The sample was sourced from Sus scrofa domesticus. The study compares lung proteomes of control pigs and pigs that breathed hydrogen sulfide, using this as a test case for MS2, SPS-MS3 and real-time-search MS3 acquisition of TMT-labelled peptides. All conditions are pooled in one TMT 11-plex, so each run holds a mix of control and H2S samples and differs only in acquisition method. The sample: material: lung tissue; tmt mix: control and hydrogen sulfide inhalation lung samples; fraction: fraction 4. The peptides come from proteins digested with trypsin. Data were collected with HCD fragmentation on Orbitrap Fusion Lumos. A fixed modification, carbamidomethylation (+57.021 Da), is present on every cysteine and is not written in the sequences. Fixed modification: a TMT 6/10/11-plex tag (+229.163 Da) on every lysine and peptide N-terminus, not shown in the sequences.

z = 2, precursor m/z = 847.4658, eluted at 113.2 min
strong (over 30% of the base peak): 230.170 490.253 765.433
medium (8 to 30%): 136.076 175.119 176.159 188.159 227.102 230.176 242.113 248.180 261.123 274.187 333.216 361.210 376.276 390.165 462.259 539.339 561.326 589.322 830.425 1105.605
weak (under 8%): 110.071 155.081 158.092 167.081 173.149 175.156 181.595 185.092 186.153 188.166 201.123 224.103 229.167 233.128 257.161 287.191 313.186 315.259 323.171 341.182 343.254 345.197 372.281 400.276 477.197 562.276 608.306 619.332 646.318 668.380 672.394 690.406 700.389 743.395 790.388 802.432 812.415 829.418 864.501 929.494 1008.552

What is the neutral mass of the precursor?
Mass (neutral) 1692.917 Da, computed as (m/z − 1.00728) × 2.

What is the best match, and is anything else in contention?
MEVPGSVPEYK (99%)

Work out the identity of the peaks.
- 376.276: y1
- 539.339: y2
- 668.380: y3
- 765.433: y4
- 864.501: y5
- 1008.552: y7
- 1105.605: y8
- 361.210: b1
- 490.253: b2
- 589.322: b3
- 743.395: b5
- 830.425: b6
- 929.494: b7
- 812.415: b6-H2O
- 333.216: a1
- 462.259: a2
- 561.326: a3
- 802.432: a6
- 155.081: internal PG
- 224.103: internal PGS-H2O
- 227.102: internal PE
- 242.113: internal PGS
- 341.182: internal VPGS
- 390.165: internal PEY
- 136.076: imm. Y
- 230.170: cleaved tag

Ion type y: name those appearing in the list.
y1, y2, y3, y4, y5, y7 and y8.

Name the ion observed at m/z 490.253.
At m/z 490.253: b2, corresponding to the first 2 residues (ME), charge 1+.